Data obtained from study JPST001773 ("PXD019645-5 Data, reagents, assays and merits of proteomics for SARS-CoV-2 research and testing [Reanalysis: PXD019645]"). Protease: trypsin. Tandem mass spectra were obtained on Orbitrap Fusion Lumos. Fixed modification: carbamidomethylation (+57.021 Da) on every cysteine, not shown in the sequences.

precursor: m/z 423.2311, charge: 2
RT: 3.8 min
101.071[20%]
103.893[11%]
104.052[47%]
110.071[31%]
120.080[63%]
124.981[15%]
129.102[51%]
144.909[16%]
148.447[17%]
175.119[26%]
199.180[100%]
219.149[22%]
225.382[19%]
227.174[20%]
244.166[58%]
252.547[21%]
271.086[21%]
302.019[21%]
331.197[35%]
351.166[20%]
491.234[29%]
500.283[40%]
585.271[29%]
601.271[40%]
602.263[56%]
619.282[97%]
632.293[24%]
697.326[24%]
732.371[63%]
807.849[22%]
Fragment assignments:
a2 199.180
y5 619.282
y6 732.371
y2 244.166
y5-17 602.263
y1-18 129.102
y5-18 601.271
y3 331.197
y4 491.234
b5-17 585.271
b2 227.174
Q immonium 101.071
Proposed peptide: LLQCSPK [99%]
Formula: C36H64N10O11S | Theoretical neutral mass: 844.4477 Da | Mass error: -0.0 ppm | Explained intensity: 57% | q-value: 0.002